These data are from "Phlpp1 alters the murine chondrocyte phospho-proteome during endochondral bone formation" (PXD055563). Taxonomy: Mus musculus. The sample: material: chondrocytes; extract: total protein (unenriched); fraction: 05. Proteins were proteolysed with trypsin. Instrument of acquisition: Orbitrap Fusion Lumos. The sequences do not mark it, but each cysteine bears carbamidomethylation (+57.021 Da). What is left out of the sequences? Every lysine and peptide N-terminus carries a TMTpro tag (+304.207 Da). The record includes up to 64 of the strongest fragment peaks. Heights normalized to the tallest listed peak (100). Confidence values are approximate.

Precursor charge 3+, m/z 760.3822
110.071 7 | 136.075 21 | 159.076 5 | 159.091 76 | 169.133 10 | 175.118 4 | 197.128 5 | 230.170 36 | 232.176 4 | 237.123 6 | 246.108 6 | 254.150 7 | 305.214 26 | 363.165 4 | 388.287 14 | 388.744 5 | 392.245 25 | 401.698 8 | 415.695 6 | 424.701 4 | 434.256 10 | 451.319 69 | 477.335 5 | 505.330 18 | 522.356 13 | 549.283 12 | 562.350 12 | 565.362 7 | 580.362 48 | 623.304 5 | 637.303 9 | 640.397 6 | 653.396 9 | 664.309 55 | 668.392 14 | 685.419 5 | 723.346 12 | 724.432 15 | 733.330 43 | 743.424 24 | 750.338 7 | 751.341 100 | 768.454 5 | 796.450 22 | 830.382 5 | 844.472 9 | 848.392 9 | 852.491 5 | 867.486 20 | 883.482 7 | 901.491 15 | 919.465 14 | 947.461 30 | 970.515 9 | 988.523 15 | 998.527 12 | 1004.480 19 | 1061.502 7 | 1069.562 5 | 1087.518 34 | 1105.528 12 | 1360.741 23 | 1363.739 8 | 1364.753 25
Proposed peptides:
1. EDDSPVGTWSGTYEK, probability 0.99
Calculated mass: 2278.1251 Da
Precursor mass error: -0.1 ppm
Explained intensity: 66%
Bonds covered: 14 of 14
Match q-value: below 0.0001
Protein match: Placenta-expressed transcript 1 protein (Plet1, Q8VEN2)
Protein's organism: Mus musculus
Neutral mass: 2278.125 Da
Order not fixed by the main ion series: none
Assigned peaks: 451.319 = y1, 580.362 = y2, 743.424 = y3, 844.472 = y4, 901.491 = y5, 988.523 = y6, 434.256 = b1, 549.283 = b2, 664.309 = b3, 751.341 = b4, 848.392 = b5, 947.461 = b6, 1004.480 = b7, 1105.528 = b8, 562.350 = y2-H2O, 883.482 = y5-H2O, 970.515 = y6-H2O, 733.330 = b4-H2O, 830.382 = b5-H2O, 1087.518 = b8-H2O, 723.346 = a4, 919.465 = a6, 159.076 = internal GT, 169.133 = internal PV-CO, 197.128 = internal PV, 246.108 = internal SGT, 254.150 = internal PVG, 136.075 = immonium Y, 159.091 = immonium W, 305.214 = whole tag